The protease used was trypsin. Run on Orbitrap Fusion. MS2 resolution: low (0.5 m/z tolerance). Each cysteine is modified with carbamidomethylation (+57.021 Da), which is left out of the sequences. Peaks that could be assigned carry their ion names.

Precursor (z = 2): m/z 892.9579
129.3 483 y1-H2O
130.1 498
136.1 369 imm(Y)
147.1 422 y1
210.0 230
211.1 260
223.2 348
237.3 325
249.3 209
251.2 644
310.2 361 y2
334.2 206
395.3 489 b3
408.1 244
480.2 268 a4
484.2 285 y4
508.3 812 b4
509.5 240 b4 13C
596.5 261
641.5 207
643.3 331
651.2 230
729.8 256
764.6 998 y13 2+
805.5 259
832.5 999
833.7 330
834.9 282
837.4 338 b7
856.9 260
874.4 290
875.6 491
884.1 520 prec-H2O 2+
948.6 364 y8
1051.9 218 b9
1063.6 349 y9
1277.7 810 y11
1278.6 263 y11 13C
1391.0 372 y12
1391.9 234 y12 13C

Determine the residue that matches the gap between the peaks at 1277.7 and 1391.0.
The peaks are 113.3 apart, matching leucine or isoleucine (L/I) with residue mass 113.1.

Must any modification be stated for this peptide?
Nope.

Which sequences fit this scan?
KEHITLDTLSYSSYK (confidence 99%)

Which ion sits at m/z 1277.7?
The peak at m/z 1277.7 is y11: the last 11 residues (TLDTLSYSSYK), charge 1+.

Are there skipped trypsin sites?
1 missed: after K1.